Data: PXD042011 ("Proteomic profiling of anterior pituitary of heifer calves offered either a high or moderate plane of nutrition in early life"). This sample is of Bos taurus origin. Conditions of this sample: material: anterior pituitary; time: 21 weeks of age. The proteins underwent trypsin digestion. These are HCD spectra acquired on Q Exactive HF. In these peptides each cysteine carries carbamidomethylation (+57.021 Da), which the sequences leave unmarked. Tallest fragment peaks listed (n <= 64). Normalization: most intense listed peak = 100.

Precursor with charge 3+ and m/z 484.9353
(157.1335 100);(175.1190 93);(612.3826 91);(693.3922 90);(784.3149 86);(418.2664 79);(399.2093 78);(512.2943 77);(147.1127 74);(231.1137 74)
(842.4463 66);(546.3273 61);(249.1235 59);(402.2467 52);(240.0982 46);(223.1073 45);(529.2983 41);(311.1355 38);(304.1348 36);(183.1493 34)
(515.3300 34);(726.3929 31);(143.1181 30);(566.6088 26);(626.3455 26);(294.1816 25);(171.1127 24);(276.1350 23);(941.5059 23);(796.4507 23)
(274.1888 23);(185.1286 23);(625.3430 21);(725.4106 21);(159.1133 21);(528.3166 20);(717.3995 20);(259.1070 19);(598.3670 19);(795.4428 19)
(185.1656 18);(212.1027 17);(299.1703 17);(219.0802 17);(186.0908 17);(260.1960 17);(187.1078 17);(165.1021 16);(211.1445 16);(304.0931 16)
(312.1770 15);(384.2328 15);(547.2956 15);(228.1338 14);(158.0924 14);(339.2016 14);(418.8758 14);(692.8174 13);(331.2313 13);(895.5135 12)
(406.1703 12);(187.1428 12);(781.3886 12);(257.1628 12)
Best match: NRITLEDVISHR (98%)
Calculated mass: 1451.7845 Da | Mass error: -0.3 ppm | Cleavages seen: 8 of 11 | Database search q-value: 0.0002 | Source protein: IQ motif containing GTPase activating protein 2 (IQGAP2, A0AAA9TLU6) | Organism: Bos taurus
Marked peaks:
- 175.12: y1
- 399.21: y3
- 512.29: y4
- 842.45: b7
- 726.39: y6
- 941.51: b8
- 598.37: b5
- 312.18: y2
- 384.23: b3
- 158.09: y1-NH3